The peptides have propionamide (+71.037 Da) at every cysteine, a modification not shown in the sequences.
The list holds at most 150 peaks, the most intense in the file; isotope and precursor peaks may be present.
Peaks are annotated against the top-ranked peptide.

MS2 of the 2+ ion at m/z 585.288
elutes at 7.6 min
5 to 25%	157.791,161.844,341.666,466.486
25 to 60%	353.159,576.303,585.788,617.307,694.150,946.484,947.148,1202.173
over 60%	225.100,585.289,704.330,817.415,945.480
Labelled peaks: 617.307 -> y6; 704.330 -> y7 +S; 817.415 -> y8 +L; 945.480 -> y9 +Q; 225.100 -> b2 +SH; 353.159 -> b3 +Q; 585.289 -> precursor^2; 585.788 -> precursor^2+i; 946.484 -> y9+i
Call: SHQLSGGEAQR 90%
Molecular formula: C46H76N18O18
Calculated mass: 1168.5585 Da
Bonds covered: 4 of 10
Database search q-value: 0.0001
Observed mass: 1168.561 Da

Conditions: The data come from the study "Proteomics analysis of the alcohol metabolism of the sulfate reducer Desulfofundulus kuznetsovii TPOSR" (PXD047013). The sample was obtained from Desulfofundulus sp. TPOSR. The digest was prepared with trypsin. The measurements used Orbitrap Exploris 480 as the mass spectrometer and HCD for fragmentation.